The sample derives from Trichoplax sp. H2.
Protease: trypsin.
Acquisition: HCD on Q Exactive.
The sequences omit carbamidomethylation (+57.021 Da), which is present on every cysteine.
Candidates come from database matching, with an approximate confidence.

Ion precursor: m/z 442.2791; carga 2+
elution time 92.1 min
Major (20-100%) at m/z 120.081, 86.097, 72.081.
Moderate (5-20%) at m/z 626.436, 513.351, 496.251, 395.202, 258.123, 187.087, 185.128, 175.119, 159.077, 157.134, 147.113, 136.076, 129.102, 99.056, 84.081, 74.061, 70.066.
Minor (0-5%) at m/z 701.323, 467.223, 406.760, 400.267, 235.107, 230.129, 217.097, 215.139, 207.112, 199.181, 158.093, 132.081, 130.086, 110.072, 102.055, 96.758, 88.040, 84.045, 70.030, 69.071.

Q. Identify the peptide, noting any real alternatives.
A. AWLIKPR (99%)

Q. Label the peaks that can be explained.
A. 70.066 = imm P, 84.081 = imm K-17, 86.097 = imm L/I, 158.093 = y1-17, 175.119 = y1, 230.129 = a2, 258.123 = b2, 400.267 = y3, 406.760 = y6^2, 513.351 = y4, 626.436 = y5

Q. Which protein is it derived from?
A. Suppressor of forked domain-containing protein (TRIADDRAFT_59779, B3S6E7, Trichoplax adhaerens), residues 243 to 249.